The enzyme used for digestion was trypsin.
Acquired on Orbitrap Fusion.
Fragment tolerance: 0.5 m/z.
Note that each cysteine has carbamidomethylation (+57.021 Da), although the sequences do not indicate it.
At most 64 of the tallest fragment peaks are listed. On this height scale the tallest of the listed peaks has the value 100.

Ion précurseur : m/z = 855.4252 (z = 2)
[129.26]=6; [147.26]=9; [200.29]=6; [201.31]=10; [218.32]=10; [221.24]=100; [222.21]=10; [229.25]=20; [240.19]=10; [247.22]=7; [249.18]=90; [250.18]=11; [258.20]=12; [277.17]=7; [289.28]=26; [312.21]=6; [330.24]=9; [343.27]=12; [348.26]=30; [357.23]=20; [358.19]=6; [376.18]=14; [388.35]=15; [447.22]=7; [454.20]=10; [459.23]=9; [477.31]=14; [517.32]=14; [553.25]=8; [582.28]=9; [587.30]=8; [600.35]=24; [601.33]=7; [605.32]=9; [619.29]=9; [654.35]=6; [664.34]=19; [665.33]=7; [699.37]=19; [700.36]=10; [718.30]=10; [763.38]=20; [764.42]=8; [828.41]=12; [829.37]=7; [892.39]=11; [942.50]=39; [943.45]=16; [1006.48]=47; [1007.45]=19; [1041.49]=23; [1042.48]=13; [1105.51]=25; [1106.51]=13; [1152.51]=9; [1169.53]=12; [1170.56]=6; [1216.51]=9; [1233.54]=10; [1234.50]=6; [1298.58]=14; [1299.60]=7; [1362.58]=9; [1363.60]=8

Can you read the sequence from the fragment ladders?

Precursor: m/z 855.4252; charge: 2+; neutral mass: 1708.836 Da.

y ions read from the C-terminal end; the starting point is water plus a proton (19.018):
y1 147.26: +128.24 = K/Q
y2 218.32: +71.06 = A
y3 289.28: +70.96 = A
y4 388.35: +99.07 = V
y5 517.32: +128.97 = E
y6 664.34: +147.02 = possibly F, or M(+15.99)
y7 763.38: +99.04 = V
y8 892.39: +129.01 = E
y9 1006.48: +114.09 = N
y10 1105.51: +99.03 = V
y11 1233.54: +128.03 = K/Q
y12 1362.58: +129.04 = E
Mass difference, last y ion to MH+: 347.26 = an unread stretch

The b series goes from the N-terminus, and its starting value is a proton (1.007):
b2 249.18: +248.17 = perhaps F + T, or M(+15.99) + T (order unknown)
b3 348.26: +99.08 = V
b4 477.31: +129.05 = E
b5 605.32: +128.01 = K/Q

Sequence with mass gaps: [gap 248.17]VE(K/Q)VNEV[gap 147.02]EVAA(K/Q).

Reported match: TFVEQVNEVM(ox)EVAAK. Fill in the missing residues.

248.17 = TF (calculated 248.116)
147.02 = M(ox) (calculated 147.035)
Total: 1708.834 Da calculated, 1708.836 Da from the precursor.

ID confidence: very high
Ions assigned:
- 221.24: a2+
- 249.18: b2+
- 1006.48: y9+
- 348.26: b3+
- 289.28: y3+
- 1105.51: y10+
- 763.38: y7+
- 664.34: y6+
- 1007.45: y9+ isotope
- 388.35: y4+
- 517.32: y5+
- 477.31: b4+
- 1106.51: y10+ isotope
- 892.39: y8+
- 1233.54: y11+
- 218.32: y2+
- 147.26: y1+
- 1362.58: y12+
- 330.24: b3-H2O+
- 459.23: b4-H2O+
- 605.32: b5+
- 764.42: y7+ isotope
- 587.30: b5-H2O+
- 1363.60: y12+ isotope
- 553.25: y10++
- 665.33: y6+ isotope
- 447.22: y8++
- 1234.50: y11+ isotope
- 200.29: y2-H2O+
- 129.26: y1-H2O+